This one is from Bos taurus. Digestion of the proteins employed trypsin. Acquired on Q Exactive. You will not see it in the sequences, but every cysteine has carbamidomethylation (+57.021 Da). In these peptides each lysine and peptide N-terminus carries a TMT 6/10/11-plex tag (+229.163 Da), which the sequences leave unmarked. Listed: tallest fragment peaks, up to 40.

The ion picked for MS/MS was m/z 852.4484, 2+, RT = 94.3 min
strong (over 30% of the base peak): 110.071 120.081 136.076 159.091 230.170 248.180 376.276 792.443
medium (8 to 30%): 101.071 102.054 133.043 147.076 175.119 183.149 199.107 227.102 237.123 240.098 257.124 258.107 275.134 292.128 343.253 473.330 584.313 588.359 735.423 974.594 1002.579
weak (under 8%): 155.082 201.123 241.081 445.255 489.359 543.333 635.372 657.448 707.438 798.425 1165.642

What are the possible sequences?
ITSGFGPIYTYQQ (almost certain)

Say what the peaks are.
imm Q 101.071, imm F 120.081, imm Y 136.076, y1 147.076, intact tag 230.170, y2-H2O 257.124, y2-NH3 258.107, y2 275.134, int. SGF 292.128, b1 343.253, b4 588.359, b5 735.423, b6 792.443, b8 1002.579, b9 1165.642